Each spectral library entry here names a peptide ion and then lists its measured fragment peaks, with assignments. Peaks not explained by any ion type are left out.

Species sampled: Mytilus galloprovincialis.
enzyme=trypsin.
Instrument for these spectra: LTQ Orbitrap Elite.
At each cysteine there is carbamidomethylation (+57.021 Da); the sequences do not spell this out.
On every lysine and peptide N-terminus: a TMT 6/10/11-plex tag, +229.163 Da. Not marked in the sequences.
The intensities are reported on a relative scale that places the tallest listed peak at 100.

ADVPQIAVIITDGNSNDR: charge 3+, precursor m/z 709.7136
175.119	10	y1
226.118	13	int PQ
416.235	8	b2
515.304	79	b3
612.355	8	b4
662.283	53	y6
740.414	100	b5
878.357	39	y8
924.528	18	b7
991.438	21	y9
1104.525	30	y10
1203.587	9	y11
Estimated probability: 0.99

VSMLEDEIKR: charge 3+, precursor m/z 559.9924
102.055	27	immonium E
104.053	10	immonium M
175.119	41	y1
230.170	100	intact tag
301.245	16	a1
329.239	26	b1
416.271	28	b2
515.349	20	y2-NH3
519.315	10	a3
547.312	35	b3
660.395	29	b4
789.439	15	b5
904.464	50	b6
1001.546	21	y6-NH3
1018.569	18	y6
1033.499	17	b7
1131.663	13	y7
1146.595	11	b8
1349.717	46	y9
Estimated probability: 0.99

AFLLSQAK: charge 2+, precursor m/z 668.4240
120.081	8	immonium F
230.170	100	intact tag
273.212	20	a1
301.207	42	b1
376.276	17	y1
420.281	17	a2
447.313	14	y2
448.276	56	b2
533.365	13	a3
561.358	52	b3
575.371	8	y3
646.451	6	a4
662.404	44	y4
674.444	29	b4
761.477	14	b5
775.488	30	y5
861.535	4	a6
871.518	6	b6-H2O
888.568	20	y6
889.534	13	b6
1035.645	12	y7
Estimated probability: 0.99

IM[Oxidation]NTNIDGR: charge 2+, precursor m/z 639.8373
158.093	9	y1-NH3
175.119	16	y1
215.114	9	y2-NH3
230.170	51	intact tag
232.140	100	y2
315.259	77	a1
330.141	12	y3-NH3
343.254	18	b1
426.291	7	b2-CH4SO
540.332	13	b3-CH4SO
574.294	10	y5
675.344	6	y6
755.428	21	b5-CH4SO
789.385	12	y7
872.424	24	y8-CH4SO
983.539	30	b7-CH4SO
Estimated probability: 0.99